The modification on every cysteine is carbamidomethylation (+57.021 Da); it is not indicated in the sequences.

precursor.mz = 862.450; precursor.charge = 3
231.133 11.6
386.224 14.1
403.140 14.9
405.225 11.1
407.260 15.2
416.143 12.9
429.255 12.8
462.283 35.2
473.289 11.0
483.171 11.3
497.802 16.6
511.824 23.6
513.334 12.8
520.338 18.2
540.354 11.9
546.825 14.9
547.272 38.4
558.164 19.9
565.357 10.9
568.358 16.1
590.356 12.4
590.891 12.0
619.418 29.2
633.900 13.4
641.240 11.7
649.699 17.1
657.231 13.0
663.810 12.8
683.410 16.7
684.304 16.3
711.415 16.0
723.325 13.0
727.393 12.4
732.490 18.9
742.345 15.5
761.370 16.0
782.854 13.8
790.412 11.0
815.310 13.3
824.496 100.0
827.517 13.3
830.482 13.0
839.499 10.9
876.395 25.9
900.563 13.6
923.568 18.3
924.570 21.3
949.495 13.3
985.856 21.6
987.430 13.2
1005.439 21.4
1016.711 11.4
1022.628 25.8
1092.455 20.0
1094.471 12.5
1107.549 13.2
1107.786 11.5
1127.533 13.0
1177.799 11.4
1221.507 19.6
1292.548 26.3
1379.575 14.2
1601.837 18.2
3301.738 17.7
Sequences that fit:
1. KQFPPILVVLASAESEDDVEEAAK 99%
Molecular formula: C115H185N27O40 | Share of listed intensity explained: 44% | Backbone bonds with an ion: 13 of 23 | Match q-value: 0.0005 | Observed mass: 2584.328 Da | Order not fixed by the main ion series: K1-I6, D18-V19, E20-K24
Peak assignments:
mz,ion
386.224,b_3-H2O
462.283,b_8²⁺
511.824,b_9²⁺
547.272,y_5
568.358,b_10²⁺
619.418,int. PPILVV
711.415,b_6
761.370,y_7
824.496,b_7
876.395,y_8
923.568,b_8
924.570,b_8 M+1
987.430,y_9-H2O
1005.439,y_9
1022.628,b_9
1092.455,y_10
1221.507,y_11
1292.548,y_12
1379.575,y_13

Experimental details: The sample was obtained from Mus musculus. Conditions of this sample: material: sperm from caudal epididymis; time: 8 weeks old; multiplexed genotypes: Tmem232 knockout and wild type. The peptides result from digestion with trypsin. Instrument = timsTOF Pro. Fragment m/z values are singly charged equivalents where a charge could be assigned, and as recorded otherwise.